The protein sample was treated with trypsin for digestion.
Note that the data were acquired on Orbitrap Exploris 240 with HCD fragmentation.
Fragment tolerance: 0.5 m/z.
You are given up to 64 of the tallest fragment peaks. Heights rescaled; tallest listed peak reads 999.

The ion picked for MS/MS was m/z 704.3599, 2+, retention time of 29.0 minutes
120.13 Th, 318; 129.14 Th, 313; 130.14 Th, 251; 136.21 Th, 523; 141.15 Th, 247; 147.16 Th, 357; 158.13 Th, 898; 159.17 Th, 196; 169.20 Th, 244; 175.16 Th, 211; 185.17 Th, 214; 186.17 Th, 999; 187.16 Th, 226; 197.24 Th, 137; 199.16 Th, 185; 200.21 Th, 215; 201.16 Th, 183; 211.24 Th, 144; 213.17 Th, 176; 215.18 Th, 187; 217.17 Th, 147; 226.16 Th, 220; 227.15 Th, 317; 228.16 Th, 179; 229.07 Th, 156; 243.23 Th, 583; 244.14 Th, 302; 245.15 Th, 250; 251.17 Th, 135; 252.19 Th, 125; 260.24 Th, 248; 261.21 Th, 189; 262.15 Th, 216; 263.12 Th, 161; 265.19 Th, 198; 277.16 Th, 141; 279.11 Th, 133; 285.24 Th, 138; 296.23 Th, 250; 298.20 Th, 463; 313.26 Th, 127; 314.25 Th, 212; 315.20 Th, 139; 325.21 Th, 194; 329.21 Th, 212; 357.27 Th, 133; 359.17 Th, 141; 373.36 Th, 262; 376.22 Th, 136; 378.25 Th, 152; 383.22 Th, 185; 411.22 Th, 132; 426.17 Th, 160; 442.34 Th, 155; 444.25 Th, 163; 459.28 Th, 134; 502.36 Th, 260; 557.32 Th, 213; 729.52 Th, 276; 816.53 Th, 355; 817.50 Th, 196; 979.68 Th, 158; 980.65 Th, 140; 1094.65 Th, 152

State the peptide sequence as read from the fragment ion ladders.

The precursor ion at m/z 704.3599 carries charge 2+, so its neutral mass is 1406.705 Da.

The y series is read from the C-terminus and starts from water plus a proton (19.018):
y1 147.16: +128.14 = K/Q
y2 260.24: +113.08 = L/I
y3 373.36: +113.12 = L/I
y4 502.36: +129.00 = E
y? 729.52: +227.16 = perhaps A + R, or K/Q + V, or L/I + N (order unknown)
y? 816.53: +87.01 = S
y? 979.68: +163.15 = Y
y? 1094.65: +114.97 = D
The last y ion falls 313.06 short of MH+, which corresponds to an unassigned stretch

In the b series, reading runs from the N-terminus and begins at a proton (1.007):
b2 186.17: +185.16 = perhaps A + N, or G + K/Q (order unknown)
b3 243.23: +57.06 = G
b4 314.25: +71.02 = A

Result: [gap 185.16]GADYS[gap 227.16]ELL(K/Q), incomplete where a mass is shown. L is written for L/I.

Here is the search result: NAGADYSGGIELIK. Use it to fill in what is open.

185.16: NA, 185.080 by calculation
227.16: GGI, 227.127 by calculation
The peptide's calculated mass is 1406.704 Da.

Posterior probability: 99%
Assigned peaks: 129.14 -> y1-H2O, 136.21 -> immonium Y, 147.16 -> y1, 158.13 -> a2, 169.20 -> b2-NH3, 186.17 -> b2, 215.18 -> a3, 226.16 -> b3-NH3, 243.23 -> b3, 260.24 -> y2, 296.23 -> b4-H2O, 314.25 -> b4, 373.36 -> y3, 411.22 -> b5-H2O, 502.36 -> y4, 729.52 -> y7, 816.53 -> y8, 817.50 -> y8 isotope, 979.68 -> y9, 1094.65 -> y10